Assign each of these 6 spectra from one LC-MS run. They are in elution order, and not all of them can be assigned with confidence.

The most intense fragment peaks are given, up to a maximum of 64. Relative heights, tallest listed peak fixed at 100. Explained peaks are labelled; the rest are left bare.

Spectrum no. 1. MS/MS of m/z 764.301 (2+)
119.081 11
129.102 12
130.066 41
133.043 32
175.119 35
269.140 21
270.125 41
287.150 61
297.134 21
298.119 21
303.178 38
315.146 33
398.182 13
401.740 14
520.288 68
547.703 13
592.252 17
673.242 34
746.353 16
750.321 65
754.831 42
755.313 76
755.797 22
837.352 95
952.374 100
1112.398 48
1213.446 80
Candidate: no peptide assigned

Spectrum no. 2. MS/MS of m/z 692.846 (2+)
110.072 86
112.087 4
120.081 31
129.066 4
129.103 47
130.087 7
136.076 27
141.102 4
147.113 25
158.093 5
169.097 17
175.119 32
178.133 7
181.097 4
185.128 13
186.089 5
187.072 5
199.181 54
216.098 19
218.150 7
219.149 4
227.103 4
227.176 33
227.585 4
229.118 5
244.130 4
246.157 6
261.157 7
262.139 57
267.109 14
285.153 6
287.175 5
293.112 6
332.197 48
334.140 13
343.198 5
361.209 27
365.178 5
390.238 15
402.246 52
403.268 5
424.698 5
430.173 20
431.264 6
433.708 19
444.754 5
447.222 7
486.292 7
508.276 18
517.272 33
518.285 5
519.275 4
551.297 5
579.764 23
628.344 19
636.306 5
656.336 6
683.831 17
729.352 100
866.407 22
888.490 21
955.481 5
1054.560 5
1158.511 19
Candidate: none found

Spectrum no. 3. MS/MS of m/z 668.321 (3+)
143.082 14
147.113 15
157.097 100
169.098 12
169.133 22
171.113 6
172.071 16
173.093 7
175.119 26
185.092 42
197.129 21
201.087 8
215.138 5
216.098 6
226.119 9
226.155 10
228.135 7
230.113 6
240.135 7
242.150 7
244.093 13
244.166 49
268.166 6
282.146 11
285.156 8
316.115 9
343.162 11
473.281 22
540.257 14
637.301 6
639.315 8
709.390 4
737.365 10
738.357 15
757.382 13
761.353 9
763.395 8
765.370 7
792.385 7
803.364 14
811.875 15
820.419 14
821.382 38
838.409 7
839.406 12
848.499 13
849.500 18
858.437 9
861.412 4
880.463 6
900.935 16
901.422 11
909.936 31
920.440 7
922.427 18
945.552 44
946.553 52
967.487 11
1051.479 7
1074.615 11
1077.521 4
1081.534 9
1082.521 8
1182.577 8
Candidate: not identified

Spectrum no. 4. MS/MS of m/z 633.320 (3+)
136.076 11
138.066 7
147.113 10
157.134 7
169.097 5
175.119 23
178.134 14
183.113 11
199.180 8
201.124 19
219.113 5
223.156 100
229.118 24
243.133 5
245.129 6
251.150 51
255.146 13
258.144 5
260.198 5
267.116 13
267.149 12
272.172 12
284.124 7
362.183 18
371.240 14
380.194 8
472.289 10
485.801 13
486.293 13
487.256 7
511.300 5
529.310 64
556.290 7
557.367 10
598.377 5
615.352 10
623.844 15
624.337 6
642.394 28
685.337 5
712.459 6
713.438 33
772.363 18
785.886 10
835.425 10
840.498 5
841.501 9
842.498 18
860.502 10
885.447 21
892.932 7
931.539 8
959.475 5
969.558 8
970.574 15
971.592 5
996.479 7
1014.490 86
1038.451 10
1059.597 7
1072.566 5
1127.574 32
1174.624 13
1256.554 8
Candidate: no reliable match

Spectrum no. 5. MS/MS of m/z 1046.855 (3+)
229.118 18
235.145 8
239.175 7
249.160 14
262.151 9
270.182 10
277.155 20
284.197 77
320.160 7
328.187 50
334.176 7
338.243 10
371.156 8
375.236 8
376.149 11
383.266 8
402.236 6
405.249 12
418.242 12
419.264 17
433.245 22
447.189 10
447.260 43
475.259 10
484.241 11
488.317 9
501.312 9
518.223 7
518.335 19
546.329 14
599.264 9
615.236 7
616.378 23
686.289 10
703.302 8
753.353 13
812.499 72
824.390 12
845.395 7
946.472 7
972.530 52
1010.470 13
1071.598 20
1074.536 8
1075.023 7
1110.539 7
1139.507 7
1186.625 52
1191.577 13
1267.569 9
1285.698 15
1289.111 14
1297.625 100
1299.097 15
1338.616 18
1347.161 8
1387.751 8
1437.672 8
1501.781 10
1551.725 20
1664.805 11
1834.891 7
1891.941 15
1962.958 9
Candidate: no confident match

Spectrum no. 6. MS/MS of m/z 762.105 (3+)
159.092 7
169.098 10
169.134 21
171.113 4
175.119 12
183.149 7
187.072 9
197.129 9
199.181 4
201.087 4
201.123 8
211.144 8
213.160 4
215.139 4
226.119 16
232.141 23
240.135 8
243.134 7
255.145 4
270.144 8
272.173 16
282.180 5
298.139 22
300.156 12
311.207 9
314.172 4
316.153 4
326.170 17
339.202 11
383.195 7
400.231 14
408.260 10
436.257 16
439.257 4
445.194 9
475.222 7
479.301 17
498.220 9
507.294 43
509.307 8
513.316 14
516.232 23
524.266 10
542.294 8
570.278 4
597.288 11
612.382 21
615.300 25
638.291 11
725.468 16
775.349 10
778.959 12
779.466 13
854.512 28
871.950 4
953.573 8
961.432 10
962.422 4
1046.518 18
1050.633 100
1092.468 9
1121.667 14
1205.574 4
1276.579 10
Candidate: no reliable match

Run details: The sample was sourced from Myxococcus xanthus DK 1622. The study asks how PilY1 and four minor pilins contribute to type IVa pilus extension in Myxococcus xanthus. Label-free proteomics was used on whole-cell extracts of cells grown on CTT agar and on pull-downs of tagged PilY1.3 or PilW3 against tagged GFP controls, to find interaction partners within the pilus machine. The digestion used trypsin. Tandem mass spectra were obtained on Q Exactive.